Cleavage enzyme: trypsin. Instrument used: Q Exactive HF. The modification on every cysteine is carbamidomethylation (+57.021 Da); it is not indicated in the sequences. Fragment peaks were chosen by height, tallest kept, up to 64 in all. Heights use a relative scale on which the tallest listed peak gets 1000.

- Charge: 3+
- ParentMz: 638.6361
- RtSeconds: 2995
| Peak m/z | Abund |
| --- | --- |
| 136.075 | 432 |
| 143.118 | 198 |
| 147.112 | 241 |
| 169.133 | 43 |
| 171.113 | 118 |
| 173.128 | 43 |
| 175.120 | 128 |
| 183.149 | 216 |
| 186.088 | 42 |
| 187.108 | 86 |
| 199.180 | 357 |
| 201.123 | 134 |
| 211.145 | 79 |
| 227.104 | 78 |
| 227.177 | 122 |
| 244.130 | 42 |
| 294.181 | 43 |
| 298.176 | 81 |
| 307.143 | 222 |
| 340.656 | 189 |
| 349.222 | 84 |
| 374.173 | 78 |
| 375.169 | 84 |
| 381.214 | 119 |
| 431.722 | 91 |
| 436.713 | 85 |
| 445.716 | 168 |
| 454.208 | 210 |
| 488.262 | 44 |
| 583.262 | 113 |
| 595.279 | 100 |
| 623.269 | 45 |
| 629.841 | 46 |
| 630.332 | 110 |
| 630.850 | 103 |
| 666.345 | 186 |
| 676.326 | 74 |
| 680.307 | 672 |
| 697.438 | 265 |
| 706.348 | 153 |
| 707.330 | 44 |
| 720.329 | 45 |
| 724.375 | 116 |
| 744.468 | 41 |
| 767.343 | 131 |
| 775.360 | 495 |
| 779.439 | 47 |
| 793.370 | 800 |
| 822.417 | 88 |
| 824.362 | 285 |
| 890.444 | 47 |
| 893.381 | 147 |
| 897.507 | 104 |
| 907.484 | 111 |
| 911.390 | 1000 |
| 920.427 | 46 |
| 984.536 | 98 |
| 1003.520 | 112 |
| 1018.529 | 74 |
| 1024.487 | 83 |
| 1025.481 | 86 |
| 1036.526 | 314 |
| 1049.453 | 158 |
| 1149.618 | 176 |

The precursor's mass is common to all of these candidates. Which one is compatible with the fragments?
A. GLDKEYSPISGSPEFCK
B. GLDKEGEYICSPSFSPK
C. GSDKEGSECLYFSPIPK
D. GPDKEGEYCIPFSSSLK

Answer: A
The number of matched b and y ions is 15 for A, 3 for B, 1 for C and 1 for D.

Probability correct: 99%
Fragment ions:
| m/z | ion |
|---|---|
| 911.390 | y8 |
| 793.370 | b7 |
| 680.307 | y5 |
| 775.360 | b7-H2O |
| 136.075 | Y immonium |
| 824.362 | y7 |
| 147.112 | y1 |
| 307.143 | y2 |
| 183.149 | internal PI-CO |
| 454.208 | y3 |
| 143.118 | a2 |
| 340.656 | y5(2+) |
| 445.716 | b8(2+) |
| 706.348 | b6 |
| 893.381 | y8-H2O |
| 201.123 | internal IS |
| 767.343 | y6 |
| 171.113 | b2 |
| 583.262 | y4 |
| 1003.520 | b9 |
| 436.713 | b8-H2O(2+) |
| 375.169 | y6-H2O(2+) |
| 1024.487 | y9 |
| 298.176 | internal SPI |
| 211.145 | internal PI |
| 227.104 | internal PE |
| 374.173 | internal PEF |
| 920.427 | y16-NH3(2+) |
| 173.128 | internal IS-CO |
| 244.130 | internal DK |